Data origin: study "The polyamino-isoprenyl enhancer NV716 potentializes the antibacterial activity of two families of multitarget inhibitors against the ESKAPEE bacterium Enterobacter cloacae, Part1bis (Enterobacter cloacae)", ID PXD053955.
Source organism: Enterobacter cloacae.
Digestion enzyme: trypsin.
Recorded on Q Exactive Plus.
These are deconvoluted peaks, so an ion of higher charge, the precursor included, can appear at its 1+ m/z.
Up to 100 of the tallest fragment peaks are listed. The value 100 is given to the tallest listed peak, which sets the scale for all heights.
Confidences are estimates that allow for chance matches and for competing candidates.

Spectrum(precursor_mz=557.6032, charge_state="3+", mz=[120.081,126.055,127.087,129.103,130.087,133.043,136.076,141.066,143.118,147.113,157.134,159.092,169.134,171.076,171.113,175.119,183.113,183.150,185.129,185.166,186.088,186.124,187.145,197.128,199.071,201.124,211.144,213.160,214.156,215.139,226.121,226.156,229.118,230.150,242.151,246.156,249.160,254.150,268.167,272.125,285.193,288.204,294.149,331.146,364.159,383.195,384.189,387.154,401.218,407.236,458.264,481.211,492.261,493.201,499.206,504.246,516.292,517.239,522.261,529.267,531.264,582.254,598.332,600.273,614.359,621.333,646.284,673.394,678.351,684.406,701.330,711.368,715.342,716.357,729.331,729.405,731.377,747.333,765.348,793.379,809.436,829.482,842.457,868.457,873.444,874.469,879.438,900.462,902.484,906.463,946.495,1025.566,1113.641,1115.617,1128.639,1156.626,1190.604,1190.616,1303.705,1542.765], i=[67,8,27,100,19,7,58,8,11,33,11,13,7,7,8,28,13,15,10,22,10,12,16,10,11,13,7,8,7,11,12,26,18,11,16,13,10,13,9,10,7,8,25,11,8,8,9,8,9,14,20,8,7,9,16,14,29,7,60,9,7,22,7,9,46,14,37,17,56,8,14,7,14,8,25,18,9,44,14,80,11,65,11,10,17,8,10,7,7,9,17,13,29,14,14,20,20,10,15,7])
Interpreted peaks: y1 +K at 147.11 | y2 +M[Oxidation] at 294.15 | y3 +L at 407.24 | y4 +D at 522.26 | y5 +V at 621.33 | y6 +G at 678.35 | y7 +D at 793.38 | y8 +L at 906.46 | b7 at 765.35 | y1-H2O at 129.10 | y1-NH3 at 130.09 | y2-CH4SO at 230.15 | y4-CH4SO at 458.26 | y4-H2O at 504.25 | b2-H2O at 199.07 | b4-H2O at 384.19 | b6-H2O at 646.28 | b7-H2O at 747.33 | DGV internal at 272.13 | DGVD internal at 387.15 | immonium F at 120.08
Suggested sequence: ESGKDFTLDGVDLM[Oxidation]K
Posterior probability: 99%
Chemical formula: C71H115N17O27S
Calculated monoisotopic mass: 1669.7869 Da
Intensity explained: 37%
Cleavages seen: 8 of 14
Measured neutral mass: 1669.788 Da